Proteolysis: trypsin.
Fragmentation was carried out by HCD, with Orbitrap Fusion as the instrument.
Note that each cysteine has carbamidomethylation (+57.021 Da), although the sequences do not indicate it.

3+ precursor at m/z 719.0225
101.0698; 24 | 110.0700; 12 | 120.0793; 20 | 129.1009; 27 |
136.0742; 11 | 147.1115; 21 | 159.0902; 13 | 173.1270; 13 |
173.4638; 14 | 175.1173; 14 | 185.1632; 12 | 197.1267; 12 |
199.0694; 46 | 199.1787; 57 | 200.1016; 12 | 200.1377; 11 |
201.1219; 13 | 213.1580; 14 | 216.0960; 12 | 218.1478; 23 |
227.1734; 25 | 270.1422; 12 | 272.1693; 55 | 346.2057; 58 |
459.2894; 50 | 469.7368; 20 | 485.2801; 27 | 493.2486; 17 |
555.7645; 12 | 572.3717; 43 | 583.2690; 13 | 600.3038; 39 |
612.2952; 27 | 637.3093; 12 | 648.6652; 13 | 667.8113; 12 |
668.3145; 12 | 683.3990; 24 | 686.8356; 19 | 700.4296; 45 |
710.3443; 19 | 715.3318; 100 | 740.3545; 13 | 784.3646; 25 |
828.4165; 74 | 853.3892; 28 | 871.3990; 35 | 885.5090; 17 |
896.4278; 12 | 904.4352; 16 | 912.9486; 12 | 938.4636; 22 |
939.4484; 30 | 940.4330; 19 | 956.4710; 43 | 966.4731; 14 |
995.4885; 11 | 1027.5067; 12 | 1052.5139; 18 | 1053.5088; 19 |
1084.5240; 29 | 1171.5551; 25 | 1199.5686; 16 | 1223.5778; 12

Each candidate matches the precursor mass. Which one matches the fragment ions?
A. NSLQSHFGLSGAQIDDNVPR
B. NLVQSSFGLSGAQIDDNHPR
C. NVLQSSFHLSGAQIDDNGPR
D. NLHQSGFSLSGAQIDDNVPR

D
The matched b and y ions number 12 for A, 2 for B, 2 for C and 14 for D.

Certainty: confident
Assigned peaks: 101.0698 (Imm-Q), 110.0700 (Imm-H), 120.0793 (Imm-F), 173.1270 (SL-CO internal), 175.1173 (y1), 197.1267 (VP internal), 200.1016 (AQ internal), 200.1377 (a2), 201.1219 (SL internal), 216.0960 (QS internal), 272.1693 (y2), 469.7368 (y8-H2O(2+)), 485.2801 (y4), 493.2486 (b4), 555.7645 (b11-H2O(2+)), 600.3038 (y5), 715.3318 (y6), 784.3646 (b7), 828.4165 (y7), 853.3892 (b8-H2O), 871.3990 (b8), 938.4636 (y8-H2O), 939.4484 (y8-NH3), 956.4710 (y8), 966.4731 (b9-H2O), 1027.5067 (y9), 1053.5088 (b10-H2O), 1084.5240 (y10), 1171.5551 (y11), 1199.5686 (b12)